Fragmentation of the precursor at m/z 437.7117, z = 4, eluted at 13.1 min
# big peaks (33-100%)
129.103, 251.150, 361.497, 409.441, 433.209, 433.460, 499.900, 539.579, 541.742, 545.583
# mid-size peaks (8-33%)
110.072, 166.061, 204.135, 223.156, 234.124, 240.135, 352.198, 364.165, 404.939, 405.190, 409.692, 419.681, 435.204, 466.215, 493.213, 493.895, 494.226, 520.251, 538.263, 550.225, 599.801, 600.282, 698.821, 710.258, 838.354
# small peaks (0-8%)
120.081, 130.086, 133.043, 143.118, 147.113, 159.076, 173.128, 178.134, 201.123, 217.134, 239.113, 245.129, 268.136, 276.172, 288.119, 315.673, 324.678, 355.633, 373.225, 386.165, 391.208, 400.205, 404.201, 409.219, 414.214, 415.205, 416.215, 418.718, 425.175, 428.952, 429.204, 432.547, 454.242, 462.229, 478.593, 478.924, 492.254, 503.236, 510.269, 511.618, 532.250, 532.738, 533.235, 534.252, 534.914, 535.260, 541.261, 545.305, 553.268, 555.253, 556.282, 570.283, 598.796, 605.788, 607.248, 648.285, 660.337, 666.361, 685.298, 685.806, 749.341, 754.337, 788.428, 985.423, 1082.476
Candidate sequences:
- LHTGEKPFKC[Carbamidomethyl]DAC[Carbamidomethyl]GK (99%)
Modifications: carbamidomethylation on C10 and carbamidomethylation on C13
Chemical formula: C74H118N22O23S2
Matched intensity: 77%
Cleavages seen: 14 of 14
Observed mass: 1746.818 Da
Annotated peaks:
110.072	H immonium
120.081	F immonium
129.103	y1-H2O+
130.086	y1-NH3+
133.043	C(cam) immonium
147.113	y1+
159.076	internal-TG
204.135	y2+
217.134	internal-PF-CO
223.156	a2+
239.113	internal-HT
245.129	internal-PF
251.150	b2+
276.172	internal-FK
288.119	internal-TGE
324.678	b6-H2O++
352.198	b3+
355.633	y6++
361.497	y9+++
364.165	y3+
373.225	internal-KPF
391.208	b4-H2O+
400.205	b10+++
409.219	b4+
409.441	y14++++
409.692	y14++++ M+1
416.215	internal-TGEK
419.681	y7++
425.175	internal-HTGE
433.209	precursor-H2O++++
433.460	precursor-NH3++++
435.204	y4+
462.229	b12+++
466.215	y12+++
493.213	y8++
499.900	y13+++
510.269	a5+
520.251	b5-H2O+
532.738	y9-H2O++
533.235	y9-H2O++ M+1
538.263	b5+
541.742	y9++
545.583	y14+++
550.225	y5+
599.801	b10++
605.788	y10++
648.285	internal-PFKC[Carbamidomethyl]D
666.361	b6+
698.821	y12++
710.258	y6+
749.341	y13++
838.354	y7+
985.423	y8+
1082.476	y9+

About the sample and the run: The experiment used HCD for fragmentation. The peptides are synthetic standards.